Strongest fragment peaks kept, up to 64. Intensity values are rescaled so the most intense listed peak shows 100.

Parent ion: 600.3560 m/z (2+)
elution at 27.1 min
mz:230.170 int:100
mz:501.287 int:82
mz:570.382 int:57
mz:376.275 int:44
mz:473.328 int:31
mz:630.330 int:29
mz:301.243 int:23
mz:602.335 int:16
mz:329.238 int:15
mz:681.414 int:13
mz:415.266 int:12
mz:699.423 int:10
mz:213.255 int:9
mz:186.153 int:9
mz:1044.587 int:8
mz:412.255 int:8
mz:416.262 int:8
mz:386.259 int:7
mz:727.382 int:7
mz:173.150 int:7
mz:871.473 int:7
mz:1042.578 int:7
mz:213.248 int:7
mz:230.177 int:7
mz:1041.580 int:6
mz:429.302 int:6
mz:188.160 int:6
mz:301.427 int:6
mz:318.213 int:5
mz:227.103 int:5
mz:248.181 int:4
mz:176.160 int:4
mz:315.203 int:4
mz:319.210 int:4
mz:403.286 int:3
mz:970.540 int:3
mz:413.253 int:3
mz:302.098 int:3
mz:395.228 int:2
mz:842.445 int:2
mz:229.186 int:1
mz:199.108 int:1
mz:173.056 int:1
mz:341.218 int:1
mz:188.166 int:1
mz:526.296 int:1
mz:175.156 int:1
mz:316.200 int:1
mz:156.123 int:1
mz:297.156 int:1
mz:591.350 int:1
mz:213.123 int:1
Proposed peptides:
1. [TMT6plex]-VGDEPPK[TMT6plex] [0.99]
Theoretical neutral mass: 1198.6963 Da; Precursor mass error: +0.9 ppm; Explained intensity: 75%; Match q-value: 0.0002; From protein: Myeloid leukemia factor 1 (Mlf1, Q9QWV4); Taxon: Mus musculus; Measured neutral mass: 1198.697 Da
Identified fragments:
int(GD) 173.056
int(EP-CO) 199.108
int(EP) 227.103
cleaved tag 230.170
a1+ 301.243
int(GDE) 302.098
b1+ 329.238
y1+ 376.275
b2+ 386.259
y2+ 473.328
b3+ 501.287
y3+ 570.382
p-H2O++ 591.350
a4+ 602.335
b4+ 630.330
y4-H2O+ 681.414
y4+ 699.423
b5+ 727.382
y6+ 871.473

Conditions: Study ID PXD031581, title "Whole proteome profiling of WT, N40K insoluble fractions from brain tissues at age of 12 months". Sampled organism(s): Mus musculus. Recorded for this sample: run type: fraction series; material: hippocampus; time: 12 months of age; extract: RIPA-insoluble fraction (8 M urea, 2% SDS); tmt mix: wild type and N40K transgenic; fraction: 30. Peptides were generated by digestion with trypsin. Instrument and fragmentation method: Q Exactive HF, HCD.